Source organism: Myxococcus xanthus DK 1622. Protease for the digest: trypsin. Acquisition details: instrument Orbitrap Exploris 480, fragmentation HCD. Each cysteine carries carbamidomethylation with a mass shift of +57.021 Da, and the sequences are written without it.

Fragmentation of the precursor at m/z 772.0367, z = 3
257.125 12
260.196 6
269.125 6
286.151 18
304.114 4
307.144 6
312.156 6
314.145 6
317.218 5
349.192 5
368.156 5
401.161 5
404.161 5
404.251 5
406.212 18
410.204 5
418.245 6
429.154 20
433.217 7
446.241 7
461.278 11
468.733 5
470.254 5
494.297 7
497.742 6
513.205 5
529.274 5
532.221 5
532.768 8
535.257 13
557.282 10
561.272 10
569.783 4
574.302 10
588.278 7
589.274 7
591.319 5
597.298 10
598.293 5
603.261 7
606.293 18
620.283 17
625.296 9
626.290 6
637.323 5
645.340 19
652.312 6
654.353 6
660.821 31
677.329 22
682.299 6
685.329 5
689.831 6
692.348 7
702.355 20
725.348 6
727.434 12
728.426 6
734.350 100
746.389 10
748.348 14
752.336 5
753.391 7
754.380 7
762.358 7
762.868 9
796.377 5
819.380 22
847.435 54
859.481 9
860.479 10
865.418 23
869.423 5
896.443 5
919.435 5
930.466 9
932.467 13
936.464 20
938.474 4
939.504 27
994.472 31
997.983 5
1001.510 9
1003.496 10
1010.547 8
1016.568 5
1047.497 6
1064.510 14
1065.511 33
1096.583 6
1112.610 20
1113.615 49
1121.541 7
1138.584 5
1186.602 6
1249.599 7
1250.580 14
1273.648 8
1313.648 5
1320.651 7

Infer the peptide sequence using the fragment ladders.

The 3+ precursor at m/z 772.0367 corresponds to a neutral mass of 2313.088 Da.

y series | from C-terminus | start H2O + H+ (19.018):
y? 349.192: +330.174 = residues left unassigned
y? 406.212: +57.020 = G
y? 535.257: +129.045 = E
y? 606.293: +71.036 = A
y? 677.329: +71.036 = A
y? 734.350: +57.021 = G
y? 847.435: +113.085 = L/I
y? 994.472: +147.037 = M(+15.99)
y? 1065.511: +71.039 = A
y? 1250.580: +185.069 = a gap, perhaps A + N, or G + Q
Last y ion to whole peptide (MH+): 1063.52 = residues left unassigned

b ions: N-terminus first, starting mass one proton (1.007):
b? 446.241: +445.234 = residues left unassigned
b? 574.302: +128.061 = Q
b? 702.355: +128.053 = Q
b? 865.418: +163.063 = Y
b? 936.464: +71.046 = A
b? 1064.510: +128.046 = Q
b? 1121.541: +57.031 = G
b? 1249.599: +128.058 = Q
b? 1320.651: +71.052 = A

So far the sequence reads [445.234 Da]QQYAQGQAM(ox)LGAAEG[330.174 Da], with masses in place of the unread parts. L = Leu or Ile.

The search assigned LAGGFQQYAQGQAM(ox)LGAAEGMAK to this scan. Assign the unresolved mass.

- LAGGF: calculated 445.233, observed 445.234
- MAK: calculated 330.173, observed 330.174
The peptide's calculated mass is 2313.088 Da.

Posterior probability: 0.99
Annotation:
257.125,QQ internal
314.145,QGQ internal
349.192,y3
404.161,GQAM(ox) internal
406.212,y4
418.245,a5
446.241,b5
497.742,y10++
535.257,y5
557.282,b6-NH3
574.302,b6
588.278,y6-H2O
589.274,y6-NH3
597.298,y12++
606.293,y6
677.329,y7
685.329,b7-NH3
689.831,y14++
702.355,b7
725.348,y15++
734.350,y8
847.435,y9
865.418,b8
919.435,b9-NH3
936.464,b9
994.472,y10
1001.510,y11-CH4SO
1047.497,b10-NH3
1064.510,b10
1065.511,y11
1121.541,b11
1249.599,b12
1250.580,y13
1320.651,b13